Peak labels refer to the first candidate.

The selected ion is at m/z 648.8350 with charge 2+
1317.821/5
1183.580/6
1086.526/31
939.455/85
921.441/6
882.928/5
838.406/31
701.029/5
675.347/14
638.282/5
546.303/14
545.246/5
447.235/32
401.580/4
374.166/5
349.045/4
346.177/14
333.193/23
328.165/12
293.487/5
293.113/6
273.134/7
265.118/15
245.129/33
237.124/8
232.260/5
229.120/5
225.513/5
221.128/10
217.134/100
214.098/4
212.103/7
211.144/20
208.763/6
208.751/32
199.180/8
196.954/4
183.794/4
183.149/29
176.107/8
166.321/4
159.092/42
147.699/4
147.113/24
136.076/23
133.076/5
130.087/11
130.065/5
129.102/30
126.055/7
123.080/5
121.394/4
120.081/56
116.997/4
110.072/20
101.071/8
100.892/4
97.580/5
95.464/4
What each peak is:
| m/z | ion |
|---|---|
| 120.081 | imm. F |
| 129.102 | y1-H2O+ |
| 130.087 | y1-NH3+ |
| 136.076 | imm. Y |
| 147.113 | y1+ |
| 159.092 | imm. W |
| 183.149 | a2+ |
| 211.144 | b2+ |
| 217.134 | int. PF-CO |
| 229.120 | int. EV |
| 237.124 | int. TY-CO |
| 245.129 | int. PF |
| 265.118 | int. TY |
| 293.113 | int. YE |
| 328.165 | int. PFT-H2O |
| 333.193 | y2+ |
| 346.177 | int. PFT |
| 447.235 | y3+ |
| 546.303 | y4+ |
| 638.282 | int. PFTYE |
| 675.347 | y5+ |
| 838.406 | y6+ |
| 921.441 | y7-H2O+ |
| 939.455 | y7+ |
| 1086.526 | y8+ |
| 1183.580 | y9+ |
ID: IPFTYEVNWK
Certainty: 99%
Alternative assignments: -
Modified residues: none | Theoretical neutral mass: 1295.6550 Da | Precursor error: +0.3 ppm | Cleavages seen: 9 of 9 | Neutral mass: 1295.655 Da | Residues whose order the peaks leave open: none

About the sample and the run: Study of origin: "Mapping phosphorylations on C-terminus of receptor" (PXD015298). The sample derives from Spodoptera frugiperda. Sample conditions: extract: in-gel tryptic digest. Digestion was done with trypsin. Spectra were acquired on Q Exactive HF. Fragments with a clear isotope pattern were recalculated as singly charged ions.